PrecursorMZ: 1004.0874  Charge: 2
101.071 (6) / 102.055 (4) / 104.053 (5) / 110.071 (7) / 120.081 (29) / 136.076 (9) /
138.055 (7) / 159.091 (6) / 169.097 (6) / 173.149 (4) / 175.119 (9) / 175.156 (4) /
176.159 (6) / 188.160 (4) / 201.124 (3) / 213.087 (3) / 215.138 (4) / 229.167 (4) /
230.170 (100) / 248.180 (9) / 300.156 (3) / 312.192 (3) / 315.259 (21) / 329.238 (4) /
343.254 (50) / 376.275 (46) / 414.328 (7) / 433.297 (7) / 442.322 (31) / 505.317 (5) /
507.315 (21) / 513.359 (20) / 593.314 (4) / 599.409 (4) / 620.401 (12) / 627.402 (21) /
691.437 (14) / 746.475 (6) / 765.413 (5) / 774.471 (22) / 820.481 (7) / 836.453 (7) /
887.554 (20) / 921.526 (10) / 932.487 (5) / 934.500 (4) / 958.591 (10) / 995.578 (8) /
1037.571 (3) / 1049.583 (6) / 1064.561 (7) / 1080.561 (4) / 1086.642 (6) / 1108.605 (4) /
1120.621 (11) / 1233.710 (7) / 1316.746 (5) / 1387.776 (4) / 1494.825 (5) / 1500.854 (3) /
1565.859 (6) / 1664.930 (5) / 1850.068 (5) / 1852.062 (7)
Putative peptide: [TMT6plex]-LVANFLAQTEALMK[TMT6plex] - secure, 99%
Chemical formula: C86[13C]8H157N19[15N]2O24S
Calculated mass: 2006.1640 Da
Share of listed intensity explained: 77%
Cleavages seen: 13 of 13
Protein's organism: Oreochromis niloticus
Precursor neutral mass: 2006.160 Da
Termini: one end was not made by the enzyme
Order not shown by the fragments: none
Annotation: 101.071 immonium Q, 102.055 immonium E, 104.053 immonium M, 120.081 immonium F, 230.170 tag ion, 315.259 a1, 343.254 b1, 376.275 y1, 414.328 a2, 442.322 b2, 507.315 y2, 513.359 b3, 599.409 a4, 620.401 y3, 627.402 b4, 691.437 y4, 746.475 a5, 774.471 b5, 820.481 y5, 887.554 b6, 921.526 y6, 958.591 b7, 995.578 parent-NH3²⁺, 1049.583 y7, 1086.642 b8, 1120.621 y8, 1233.710 y9, 1316.746 b10, 1387.776 b11, 1494.825 y11, 1500.854 b12, 1565.859 y12, 1664.930 y13

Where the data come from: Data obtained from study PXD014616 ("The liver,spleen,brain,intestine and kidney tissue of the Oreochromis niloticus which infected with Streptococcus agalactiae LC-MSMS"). Origin (species): Oreochromis niloticus niloticus. Proteins were cut into peptides with trypsin. The spectra come from Q Exactive, and fragmentation was by HCD.